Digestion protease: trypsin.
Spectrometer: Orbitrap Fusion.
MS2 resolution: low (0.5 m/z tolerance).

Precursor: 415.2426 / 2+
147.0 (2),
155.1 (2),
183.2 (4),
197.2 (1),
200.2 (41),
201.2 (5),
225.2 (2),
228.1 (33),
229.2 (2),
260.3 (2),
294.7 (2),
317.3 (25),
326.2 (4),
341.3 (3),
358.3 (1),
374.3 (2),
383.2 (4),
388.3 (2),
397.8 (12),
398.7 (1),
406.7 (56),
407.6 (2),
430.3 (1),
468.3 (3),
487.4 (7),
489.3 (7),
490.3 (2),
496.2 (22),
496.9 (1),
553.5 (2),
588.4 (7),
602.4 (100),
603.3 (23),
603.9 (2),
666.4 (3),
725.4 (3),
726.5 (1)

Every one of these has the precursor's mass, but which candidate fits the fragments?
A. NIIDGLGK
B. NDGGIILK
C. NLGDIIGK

Option A: NIIDGLGK. Matched b and y fragment ions: 8 for A, 3 for B and 6 for C.

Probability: 99%
Assigned peaks:
200.2  a2
228.1  b2
317.3  y3
341.3  b3
406.7  parent-H2O 2+
489.3  y5
490.3  y5 isotope
496.2  b5-NH3
602.4  y6
603.3  y6 isotope
666.4  b7-NH3